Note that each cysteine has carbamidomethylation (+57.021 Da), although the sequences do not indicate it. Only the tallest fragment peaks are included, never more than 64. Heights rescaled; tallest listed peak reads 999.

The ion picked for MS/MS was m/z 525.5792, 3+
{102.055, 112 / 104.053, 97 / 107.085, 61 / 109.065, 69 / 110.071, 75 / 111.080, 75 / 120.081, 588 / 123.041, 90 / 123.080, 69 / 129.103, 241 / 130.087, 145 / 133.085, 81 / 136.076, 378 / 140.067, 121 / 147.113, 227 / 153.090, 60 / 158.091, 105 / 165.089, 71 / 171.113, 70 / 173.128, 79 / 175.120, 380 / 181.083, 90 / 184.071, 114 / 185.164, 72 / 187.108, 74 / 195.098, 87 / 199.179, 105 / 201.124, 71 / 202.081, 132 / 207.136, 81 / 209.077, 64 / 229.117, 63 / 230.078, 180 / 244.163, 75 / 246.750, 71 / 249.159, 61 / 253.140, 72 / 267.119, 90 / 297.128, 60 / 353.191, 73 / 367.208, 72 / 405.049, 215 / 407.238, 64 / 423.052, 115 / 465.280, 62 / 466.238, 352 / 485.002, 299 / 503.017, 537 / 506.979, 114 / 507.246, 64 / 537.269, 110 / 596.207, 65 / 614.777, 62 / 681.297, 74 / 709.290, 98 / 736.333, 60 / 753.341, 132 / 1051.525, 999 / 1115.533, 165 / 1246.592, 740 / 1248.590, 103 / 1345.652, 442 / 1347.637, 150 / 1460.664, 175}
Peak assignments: nothing assigned
Hits: no peptide assigned

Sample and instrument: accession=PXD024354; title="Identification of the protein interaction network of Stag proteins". The sample analysed here came from Homo sapiens. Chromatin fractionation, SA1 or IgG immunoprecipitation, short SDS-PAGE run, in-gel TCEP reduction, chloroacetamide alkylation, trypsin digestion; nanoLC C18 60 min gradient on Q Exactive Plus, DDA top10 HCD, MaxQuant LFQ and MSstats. Sample conditions: strain: HCT116 RAD21-mAID-mClover OsTIR1; material: chromatin-bound protein immunoprecipitate. Cleaved with trypsin. The peak lists were processed by MaxQuant, which moves fragments of known charge to their 1+ m/z.